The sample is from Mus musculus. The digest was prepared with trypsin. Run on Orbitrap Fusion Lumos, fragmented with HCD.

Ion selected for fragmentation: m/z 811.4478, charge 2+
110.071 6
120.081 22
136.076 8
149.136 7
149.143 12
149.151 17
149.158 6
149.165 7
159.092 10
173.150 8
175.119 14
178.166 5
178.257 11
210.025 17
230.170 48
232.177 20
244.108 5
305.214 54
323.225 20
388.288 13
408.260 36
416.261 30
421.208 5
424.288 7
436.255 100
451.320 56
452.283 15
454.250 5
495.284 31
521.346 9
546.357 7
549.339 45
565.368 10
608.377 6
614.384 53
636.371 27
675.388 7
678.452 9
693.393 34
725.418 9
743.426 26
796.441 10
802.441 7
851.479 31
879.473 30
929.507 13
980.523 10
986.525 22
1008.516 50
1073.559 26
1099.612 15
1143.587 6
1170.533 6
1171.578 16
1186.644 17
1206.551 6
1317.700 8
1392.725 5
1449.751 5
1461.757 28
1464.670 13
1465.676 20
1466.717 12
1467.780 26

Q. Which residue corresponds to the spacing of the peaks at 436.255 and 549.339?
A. Gap 113.084: leucine or isoleucine (L/I), residue mass 113.084.

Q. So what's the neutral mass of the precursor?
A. From (m/z − 1.00728) × 2 we get 1620.881 Da.

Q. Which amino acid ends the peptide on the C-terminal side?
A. Lysine, written K.

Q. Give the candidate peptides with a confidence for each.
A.
- [TMTpro]-MLSGWEYK[TMTpro]	secure, 99%

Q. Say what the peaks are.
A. 136.076 immonium Y | 159.092 immonium W | 244.108 internal GW | 305.214 cleaved tag | 408.260 a1 | 436.255 b1 | 451.320 y1 | 521.346 a2 | 549.339 b2 | 608.377 a3 | 614.384 y2 | 636.371 b3 | 675.388 b4-H2O | 693.393 b4 | 725.418 y3-H2O | 743.426 y3 | 802.441 precursor-H2O++ | 851.479 a5 | 879.473 b5 | 929.507 y4 | 980.523 a6 | 986.525 y5 | 1008.516 b6 | 1073.559 y6 | 1143.587 a7 | 1171.578 b7 | 1186.644 y7